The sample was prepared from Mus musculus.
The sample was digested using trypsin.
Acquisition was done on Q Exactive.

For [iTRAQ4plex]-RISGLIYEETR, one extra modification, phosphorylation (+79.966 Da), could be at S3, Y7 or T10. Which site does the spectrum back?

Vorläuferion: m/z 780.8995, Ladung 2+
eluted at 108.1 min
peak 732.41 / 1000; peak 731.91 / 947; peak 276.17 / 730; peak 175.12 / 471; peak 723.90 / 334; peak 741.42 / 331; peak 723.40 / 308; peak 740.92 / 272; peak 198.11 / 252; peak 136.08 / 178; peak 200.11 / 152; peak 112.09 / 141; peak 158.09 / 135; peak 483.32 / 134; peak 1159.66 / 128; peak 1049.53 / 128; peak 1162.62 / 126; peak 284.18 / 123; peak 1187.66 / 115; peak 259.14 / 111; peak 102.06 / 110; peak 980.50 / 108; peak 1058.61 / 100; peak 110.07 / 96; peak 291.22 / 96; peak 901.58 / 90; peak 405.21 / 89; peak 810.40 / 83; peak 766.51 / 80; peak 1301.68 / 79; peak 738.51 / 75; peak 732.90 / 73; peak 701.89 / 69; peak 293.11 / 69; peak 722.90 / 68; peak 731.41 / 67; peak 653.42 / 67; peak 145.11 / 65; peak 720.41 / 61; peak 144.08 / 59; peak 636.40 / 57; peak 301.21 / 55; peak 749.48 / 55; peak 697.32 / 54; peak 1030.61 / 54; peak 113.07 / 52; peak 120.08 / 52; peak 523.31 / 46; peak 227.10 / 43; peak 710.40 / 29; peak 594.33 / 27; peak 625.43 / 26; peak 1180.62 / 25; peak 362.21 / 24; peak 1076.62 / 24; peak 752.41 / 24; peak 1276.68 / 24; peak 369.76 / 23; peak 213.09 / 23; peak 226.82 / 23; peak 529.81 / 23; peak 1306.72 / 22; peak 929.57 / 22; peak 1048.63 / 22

It is on S3, making the peptide [iTRAQ4plex]-RIS[Phospho]GLIYEETR. On the basis of y5 at 697.32, y6 at 810.40 and y8 at 980.50, the site that fits is S3, not Y7. Agreement with y2 at 276.17, y3 at 405.21 and y8 at 980.50 is found for S3 but not for T10.

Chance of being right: 99%
Assigned peaks:
  732.41 prec-H3PO4 2+ isotope
  731.91 prec-H3PO4 2+
  276.17 y2
  175.12 y1
  136.08 imm(Y)
  112.09 imm(R-NH3)
  158.09 y1-NH3
  483.32 b3-H3PO4
  1049.53 y9-H3PO4
  1162.62 y10-H3PO4
  1187.66 b9-H3PO4
  259.14 y2-NH3
  102.06 imm(E)
  980.50 y8
  1058.61 b8-H3PO4
  405.21 y3
  810.40 y6
  766.51 b6-H3PO4
  293.11 int. YE
  653.42 b5-H3PO4
  145.11 cleaved tag
  301.21 b1
  697.32 y5
  594.33 b9-H3PO4 2+
  529.81 b8-H3PO4 2+
  929.57 b7-H3PO4